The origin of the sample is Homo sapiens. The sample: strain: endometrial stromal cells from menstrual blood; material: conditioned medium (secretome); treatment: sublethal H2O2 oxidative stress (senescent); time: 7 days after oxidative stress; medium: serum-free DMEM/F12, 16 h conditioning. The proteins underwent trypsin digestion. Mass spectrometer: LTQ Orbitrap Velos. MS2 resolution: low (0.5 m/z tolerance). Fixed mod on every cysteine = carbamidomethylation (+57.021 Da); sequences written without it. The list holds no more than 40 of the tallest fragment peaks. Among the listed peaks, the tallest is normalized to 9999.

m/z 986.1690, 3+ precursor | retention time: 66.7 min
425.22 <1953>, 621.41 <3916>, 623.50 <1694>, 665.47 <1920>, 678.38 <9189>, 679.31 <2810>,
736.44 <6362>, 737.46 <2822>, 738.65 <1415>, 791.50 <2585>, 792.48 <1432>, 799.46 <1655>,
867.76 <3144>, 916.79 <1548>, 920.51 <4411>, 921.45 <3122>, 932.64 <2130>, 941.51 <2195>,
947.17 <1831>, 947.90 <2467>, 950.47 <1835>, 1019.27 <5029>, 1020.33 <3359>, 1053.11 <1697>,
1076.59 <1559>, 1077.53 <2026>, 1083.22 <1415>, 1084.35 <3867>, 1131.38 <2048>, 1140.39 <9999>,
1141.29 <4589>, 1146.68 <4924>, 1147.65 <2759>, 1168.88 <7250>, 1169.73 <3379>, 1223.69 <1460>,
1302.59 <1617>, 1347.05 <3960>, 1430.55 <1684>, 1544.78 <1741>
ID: LPIIDLAPVDVGGTDQEFGVEIGPVCFV
Estimated confidence: fairly high, 90%
Formula: C135H210N30O42S
Intensity explained: 68%
Order not shown by the fragments: L1-L6, P8-V9, D10-V11, G12-E17, G19-V20, P24-V25, F27-V28
Labelled peaks: y(3) = 425.22 | y(5) = 621.41 | b(6) = 665.47 | y(6) = 678.38 | y(6) isotope = 679.31 | b(7) = 736.44 | b(7) isotope = 737.46 | y(7) = 791.50 | y(7) isotope = 792.48 | b(17)^2+ = 867.76 | y(8) = 920.51 | y(8) isotope = 921.45 | b(9) = 932.64 | b(20)^2+ = 1019.27 | y(10) = 1076.59 | b(22)-18^2+ = 1131.38 | b(22)^2+ = 1140.39 | b(11) = 1146.68 | b(11) isotope = 1147.65 | b(23)^2+ = 1168.88 | y(11) = 1223.69 | b(26)^2+ = 1347.05